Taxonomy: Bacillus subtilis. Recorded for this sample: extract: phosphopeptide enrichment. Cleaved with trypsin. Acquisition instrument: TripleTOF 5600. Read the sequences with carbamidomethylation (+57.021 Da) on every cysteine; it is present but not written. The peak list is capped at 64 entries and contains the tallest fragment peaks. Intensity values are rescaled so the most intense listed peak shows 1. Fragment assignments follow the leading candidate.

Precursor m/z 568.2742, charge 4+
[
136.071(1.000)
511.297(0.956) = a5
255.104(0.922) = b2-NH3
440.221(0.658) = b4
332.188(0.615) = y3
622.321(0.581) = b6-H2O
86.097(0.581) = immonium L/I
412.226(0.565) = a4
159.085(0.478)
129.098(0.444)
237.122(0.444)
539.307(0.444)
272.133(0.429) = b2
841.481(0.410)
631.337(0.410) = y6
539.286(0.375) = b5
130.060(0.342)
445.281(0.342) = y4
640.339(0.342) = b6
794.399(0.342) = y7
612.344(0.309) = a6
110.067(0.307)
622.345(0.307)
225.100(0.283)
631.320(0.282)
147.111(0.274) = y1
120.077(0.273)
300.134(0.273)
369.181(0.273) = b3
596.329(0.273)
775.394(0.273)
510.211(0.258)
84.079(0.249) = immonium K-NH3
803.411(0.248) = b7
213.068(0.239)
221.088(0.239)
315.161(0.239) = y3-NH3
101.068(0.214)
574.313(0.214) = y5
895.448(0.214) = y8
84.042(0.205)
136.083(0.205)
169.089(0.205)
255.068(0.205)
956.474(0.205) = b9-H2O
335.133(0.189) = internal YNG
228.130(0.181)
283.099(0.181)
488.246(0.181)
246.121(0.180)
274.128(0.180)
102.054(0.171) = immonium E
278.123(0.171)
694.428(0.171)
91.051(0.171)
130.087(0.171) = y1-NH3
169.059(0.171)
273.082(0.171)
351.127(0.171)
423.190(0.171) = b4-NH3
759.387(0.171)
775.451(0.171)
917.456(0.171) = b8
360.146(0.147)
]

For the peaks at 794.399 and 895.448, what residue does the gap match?
Peak-to-peak difference 101.049; matches threonine (T), residue mass 101.048.

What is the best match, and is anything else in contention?
1) DRPAVTYNGQSWTYGELNAK | firm

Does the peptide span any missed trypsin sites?
Missed cleavages: none.

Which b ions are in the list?
b2, b3, b4, b5, b6, b7 and b8.